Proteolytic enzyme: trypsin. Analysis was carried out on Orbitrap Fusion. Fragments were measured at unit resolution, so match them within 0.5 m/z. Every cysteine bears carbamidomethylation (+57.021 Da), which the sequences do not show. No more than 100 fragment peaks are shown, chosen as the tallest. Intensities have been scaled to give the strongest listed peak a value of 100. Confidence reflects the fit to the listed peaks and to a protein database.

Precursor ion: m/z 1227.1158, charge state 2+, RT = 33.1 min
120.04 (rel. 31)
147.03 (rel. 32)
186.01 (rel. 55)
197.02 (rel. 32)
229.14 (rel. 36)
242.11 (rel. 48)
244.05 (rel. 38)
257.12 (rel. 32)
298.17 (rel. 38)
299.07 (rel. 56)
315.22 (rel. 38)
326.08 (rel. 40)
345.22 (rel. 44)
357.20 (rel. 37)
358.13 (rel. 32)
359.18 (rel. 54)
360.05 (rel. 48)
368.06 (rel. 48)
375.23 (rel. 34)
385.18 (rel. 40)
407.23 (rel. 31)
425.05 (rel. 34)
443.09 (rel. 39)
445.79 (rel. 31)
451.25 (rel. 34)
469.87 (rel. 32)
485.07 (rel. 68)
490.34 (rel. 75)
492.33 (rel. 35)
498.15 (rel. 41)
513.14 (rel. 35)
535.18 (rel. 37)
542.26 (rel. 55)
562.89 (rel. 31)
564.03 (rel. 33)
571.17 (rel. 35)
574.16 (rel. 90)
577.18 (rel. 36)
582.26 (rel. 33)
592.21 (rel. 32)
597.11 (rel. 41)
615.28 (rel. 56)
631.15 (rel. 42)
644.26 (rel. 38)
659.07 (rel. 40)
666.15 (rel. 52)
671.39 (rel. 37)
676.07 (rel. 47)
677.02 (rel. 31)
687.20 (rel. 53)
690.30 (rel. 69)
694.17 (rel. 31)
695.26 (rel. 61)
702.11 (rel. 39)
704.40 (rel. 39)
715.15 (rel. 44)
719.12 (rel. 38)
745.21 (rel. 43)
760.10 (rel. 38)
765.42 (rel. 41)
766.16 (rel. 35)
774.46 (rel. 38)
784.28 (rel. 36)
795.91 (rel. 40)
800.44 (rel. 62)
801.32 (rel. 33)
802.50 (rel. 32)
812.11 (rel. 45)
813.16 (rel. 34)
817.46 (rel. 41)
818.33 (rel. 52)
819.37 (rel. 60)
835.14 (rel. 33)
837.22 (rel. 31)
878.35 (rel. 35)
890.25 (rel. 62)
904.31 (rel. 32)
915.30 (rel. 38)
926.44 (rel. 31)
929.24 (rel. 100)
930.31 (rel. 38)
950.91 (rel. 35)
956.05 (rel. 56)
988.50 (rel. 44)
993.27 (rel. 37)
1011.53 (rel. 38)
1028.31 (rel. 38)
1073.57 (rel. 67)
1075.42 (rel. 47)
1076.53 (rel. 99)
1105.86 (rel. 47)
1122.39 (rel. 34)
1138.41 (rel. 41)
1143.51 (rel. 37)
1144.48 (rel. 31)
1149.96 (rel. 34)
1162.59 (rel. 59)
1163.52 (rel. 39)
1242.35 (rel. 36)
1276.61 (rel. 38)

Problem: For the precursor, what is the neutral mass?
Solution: Neutral mass = 2 × (m/z − 1.00728) = 2452.217 Da.

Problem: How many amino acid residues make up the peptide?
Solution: 24 residues in total.

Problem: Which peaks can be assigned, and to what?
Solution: 147.03 is y1, 359.18 is y3, 490.34 is y4, 690.30 is y6, 818.33 is y7, 1075.42 is y10, 1162.59 is y11, 1276.61 is y12, 694.17 is b7, 765.42 is b8, 878.35 is b9, 993.27 is b10, 1163.52 is y11 M+1

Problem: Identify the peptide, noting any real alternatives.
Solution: GYDSTGIAIDALNSGEAQSIMLVK (prob. 0.99)